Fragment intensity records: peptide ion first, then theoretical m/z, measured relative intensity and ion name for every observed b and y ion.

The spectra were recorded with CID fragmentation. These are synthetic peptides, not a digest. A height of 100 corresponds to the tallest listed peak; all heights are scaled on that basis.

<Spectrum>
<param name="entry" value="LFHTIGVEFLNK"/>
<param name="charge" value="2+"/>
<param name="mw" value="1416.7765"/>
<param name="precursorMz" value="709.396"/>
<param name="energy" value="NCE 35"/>
<mz>261.160 374.240 398.219 499.266 510.790 521.308 522.779 579.321 612.350 636.343 650.351 652.854 669.372 749.419 768.440 806.441 897.483 919.525 1020.572 1044.551 1157.631 1271.678</mz>
<rel_int>6 5 17 12 2 15 4 100 23 4 14 12 10 10 9 72 12 38 44 6 18 6</rel_int>
<ion>"b2" "y3" "b3" "b4" "y9²⁺" "y4" "b9²⁺" "b10²⁺" "b5" "b11²⁺" "y5" "y11²⁺" "b6" "y6" "b7" "y7" "b8" "y8" "y9" "b9" "y10" "b11"</ion>
</Spectrum>

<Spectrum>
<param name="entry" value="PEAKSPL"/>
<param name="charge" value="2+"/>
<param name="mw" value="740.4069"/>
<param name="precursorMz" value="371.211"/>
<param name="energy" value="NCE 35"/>
<mz>222.644 227.103 229.155 257.137 258.163 298.140 305.663 316.187 322.684 426.235 444.282 513.267 515.319 610.320 644.361</mz>
<rel_int>7 59 53 1 8 27 36 25 4 29 11 21 100 1 38</rel_int>
<ion>"y4²⁺" "b2" "y2" "b5²⁺" "y5²⁺" "b3" "b6²⁺" "y3" "y6²⁺" "b4" "y4" "b5" "y5" "b6" "y6"</ion>
</Spectrum>

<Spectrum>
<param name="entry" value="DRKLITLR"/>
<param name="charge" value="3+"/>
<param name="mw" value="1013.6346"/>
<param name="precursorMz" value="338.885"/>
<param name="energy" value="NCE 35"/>
<mz>175.119 195.129 200.619 251.671 257.161 272.135 288.203 308.213 313.703 364.227 372.261 389.251 400.230 420.769 502.335 513.314 615.419 626.398</mz>
<rel_int>8 2 2 6 20 2 17 3 16 2 2 100 22 2 22 14 2 2</rel_int>
<ion>"y1" "y3²⁺" "b3²⁺" "y4²⁺" "b4²⁺" "b2" "y2" "y5²⁺" "b5²⁺" "b6²⁺" "y6²⁺" "y3" "b3" "b7²⁺" "y4" "b4" "y5" "b5"</ion>
</Spectrum>

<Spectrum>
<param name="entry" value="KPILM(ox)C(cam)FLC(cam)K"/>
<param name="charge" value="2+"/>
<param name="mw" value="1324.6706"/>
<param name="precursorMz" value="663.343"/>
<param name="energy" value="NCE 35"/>
<mz>226.155 300.183 307.143 339.239 380.198 420.228 452.323 453.732 494.227 510.274 550.769 567.296 590.290 599.359 727.327 759.389 874.362 906.458 987.446 1019.542 1100.530 1179.572 1197.583</mz>
<rel_int>6 4 16 6 2 8 8 2 4 10 8 51 16 100 10 6 16 8 22 27 14 18 29</rel_int>
<ion>"b2" "b5²⁺" "y2" "b3" "b6²⁺" "y3" "b4" "b7²⁺" "y7²⁺" "b8²⁺" "y8²⁺" "y4" "b9²⁺" "b5" "y5" "b6" "y6" "b7" "y7" "b8" "y8" "b9" "y9"</ion>
</Spectrum>

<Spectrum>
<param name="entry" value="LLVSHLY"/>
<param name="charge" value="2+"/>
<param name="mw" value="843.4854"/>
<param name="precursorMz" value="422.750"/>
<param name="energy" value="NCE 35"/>
<mz>182.081 227.175 295.165 309.666 326.244 366.208 413.276 432.224 519.256 550.335 618.325 663.419 731.409</mz>
<rel_int>4 41 1 2 5 1 7 2 15 1 100 6 5</rel_int>
<ion>"y1" "b2" "y2" "y5²⁺" "b3" "y6²⁺" "b4" "y3" "y4" "b5" "y5" "b6" "y6"</ion>
</Spectrum>

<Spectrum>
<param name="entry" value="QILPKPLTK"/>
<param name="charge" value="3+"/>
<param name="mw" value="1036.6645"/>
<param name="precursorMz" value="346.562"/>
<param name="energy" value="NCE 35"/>
<mz>229.652 293.700 342.226 398.768 458.297</mz>
<rel_int>40 20 40 100 100</rel_int>
<ion>"y4²⁺" "y5²⁺" "y6²⁺" "y7²⁺" "y4"</ion>
</Spectrum>

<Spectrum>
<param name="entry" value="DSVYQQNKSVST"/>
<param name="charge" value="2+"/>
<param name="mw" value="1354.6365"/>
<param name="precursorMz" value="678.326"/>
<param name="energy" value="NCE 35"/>
<mz>207.098 302.135 465.198 482.230 521.293 525.746 527.762 575.280 577.296 593.257 618.796 620.812 635.336 721.315 763.394 835.358 891.453 963.453 1050.485 1054.516 1149.553</mz>
<rel_int>10 5 5 5 5 10 5 17 2 7 80 10 7 5 10 5 7 12 12 7 100</rel_int>
<ion>"y2" "b3" "b4" "b8²⁺" "y5" "b9²⁺" "y9²⁺" "b10²⁺" "y10²⁺" "b5" "b11²⁺" "y11²⁺" "y6" "b6" "y7" "b7" "y8" "b8" "b9" "y9" "b10"</ion>
</Spectrum>

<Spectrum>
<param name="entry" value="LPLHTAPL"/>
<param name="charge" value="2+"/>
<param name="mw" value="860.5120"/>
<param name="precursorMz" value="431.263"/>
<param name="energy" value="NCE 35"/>
<mz>211.144 229.155 300.192 317.190 365.716 374.721 401.239 461.287 538.298 562.335 633.372 651.382 730.425 748.435</mz>
<rel_int>2 100 17 2 25 27 1 4 1 5 85 6 4 9</rel_int>
<ion>"b2" "y2" "y3" "b6²⁺" "b7²⁺" "y7²⁺" "y4" "b4" "y5" "b5" "b6" "y6" "b7" "y7"</ion>
</Spectrum>

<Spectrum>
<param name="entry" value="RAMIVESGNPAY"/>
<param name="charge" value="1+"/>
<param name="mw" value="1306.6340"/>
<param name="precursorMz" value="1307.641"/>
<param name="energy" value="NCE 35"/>
<mz>472.270 571.338 700.381 737.310 787.413 836.378 844.435 958.477 1055.530 1080.503 1126.567 1151.540</mz>
<rel_int>4 11 100 2 8 2 23 84 13 3 50 1</rel_int>
<ion>"b4" "b5" "b6" "y7" "b7" "y8" "b8" "b9" "b10" "y10" "b11" "y11"</ion>
</Spectrum>

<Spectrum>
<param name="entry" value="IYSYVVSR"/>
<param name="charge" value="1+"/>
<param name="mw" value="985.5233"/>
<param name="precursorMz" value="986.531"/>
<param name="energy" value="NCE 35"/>
<mz>277.155 361.219 364.187 460.288 527.250 623.351 626.318 710.383 725.387 812.419 873.446</mz>
<rel_int>18 20 40 24 41 86 100 80 38 11 24</rel_int>
<ion>"b2" "y3" "b3" "y4" "b4" "y5" "b5" "y6" "b6" "b7" "y7"</ion>
</Spectrum>

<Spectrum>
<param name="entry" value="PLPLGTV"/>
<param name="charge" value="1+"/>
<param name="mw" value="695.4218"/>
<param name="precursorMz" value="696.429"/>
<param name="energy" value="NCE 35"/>
<mz>211.144 308.197 421.281 478.302 486.292 579.350 599.376</mz>
<rel_int>2 2 6 8 100 15 2</rel_int>
<ion>"b2" "b3" "b4" "b5" "y5" "b6" "y6"</ion>
</Spectrum>

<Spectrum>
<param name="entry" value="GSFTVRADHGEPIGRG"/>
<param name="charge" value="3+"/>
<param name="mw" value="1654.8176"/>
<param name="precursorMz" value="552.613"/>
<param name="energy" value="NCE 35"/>
<mz>250.153 289.162 324.677 393.177 402.246 411.714 486.238 492.245 499.299 504.746 514.749 579.270 582.797 627.797 628.341 632.331 648.346 682.855 684.339 685.363 719.383 756.389 822.422 834.410 971.469 1157.533</mz>
<rel_int>8 3 1 2 5 18 22 3 100 24 21 67 7 2 11 15 2 20 2 33 2 22 4 13 2 3</rel_int>
<ion>"y5²⁺" "y3" "b6²⁺" "b4" "y4" "y8²⁺" "b9²⁺" "b5" "y5" "y10²⁺" "b10²⁺" "b11²⁺" "y11²⁺" "b12²⁺" "y6" "y12²⁺" "b6" "y13²⁺" "b13²⁺" "y7" "b7" "y14²⁺" "y8" "b8" "b9" "b11"</ion>
</Spectrum>